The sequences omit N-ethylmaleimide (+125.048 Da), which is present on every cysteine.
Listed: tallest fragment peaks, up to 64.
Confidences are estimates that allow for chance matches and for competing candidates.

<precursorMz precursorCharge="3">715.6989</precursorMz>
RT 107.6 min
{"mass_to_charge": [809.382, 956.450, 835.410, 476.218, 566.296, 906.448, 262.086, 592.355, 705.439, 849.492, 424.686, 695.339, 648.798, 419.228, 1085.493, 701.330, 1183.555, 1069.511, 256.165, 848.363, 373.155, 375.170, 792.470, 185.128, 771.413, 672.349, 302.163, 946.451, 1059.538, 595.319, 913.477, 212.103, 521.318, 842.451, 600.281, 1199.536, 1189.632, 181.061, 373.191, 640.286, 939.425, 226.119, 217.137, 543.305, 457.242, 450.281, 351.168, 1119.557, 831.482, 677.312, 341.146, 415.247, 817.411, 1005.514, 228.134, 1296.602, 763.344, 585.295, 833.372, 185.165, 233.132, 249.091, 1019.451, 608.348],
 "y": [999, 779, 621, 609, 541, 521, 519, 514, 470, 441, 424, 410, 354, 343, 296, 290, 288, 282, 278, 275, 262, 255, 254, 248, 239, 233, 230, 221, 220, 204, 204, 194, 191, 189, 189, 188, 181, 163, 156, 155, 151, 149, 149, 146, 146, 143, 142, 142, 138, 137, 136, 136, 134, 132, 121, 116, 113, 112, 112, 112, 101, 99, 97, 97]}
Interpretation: K[+8.0142]AEIAALSGPNEFNEFYAR[+10.0083]
Certainty: almost certain, 99%
Modifications: a heavy SILAC label on K1 and a heavy SILAC label on R19
Formula: C84[13C]12H143N19[15N]6O30
Explained intensity: 47%
Organism: Drosophila melanogaster
Measured neutral mass: 2144.075 Da
Order not shown by the fragments: K1-I4
Assignments: 185.128 (y1); 212.103 (internal PN); 256.165 (y2); 341.146 (internal PNE); 419.228 (y3); 450.281 (b4); 521.318 (b5); 566.296 (y4); 592.355 (b6); 595.319 (b12++); 640.286 (y10-NH3++); 648.798 (y10++); 677.312 (y11++); 695.339 (y5); 705.439 (b7); 792.470 (b8); 809.382 (y6); 831.482 (b9-H2O); 849.492 (b9); 939.425 (y7-NH3); 956.450 (y7); 1085.493 (y8); 1189.632 (b12); 1199.536 (y9)

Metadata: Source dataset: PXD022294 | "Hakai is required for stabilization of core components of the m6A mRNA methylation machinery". The sample derives from Drosophila melanogaster. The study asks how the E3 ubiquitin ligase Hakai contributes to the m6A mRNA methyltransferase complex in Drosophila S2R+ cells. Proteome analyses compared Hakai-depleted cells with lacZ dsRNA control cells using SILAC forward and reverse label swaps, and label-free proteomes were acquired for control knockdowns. The sample: strain: S2R+; material: cells; silac mix: Hakai knockdown (heavy) vs lacZ control knockdown (light), forward. The protease used was trypsin. Peptides were fragmented with HCD and the spectra were recorded on Q Exactive Plus.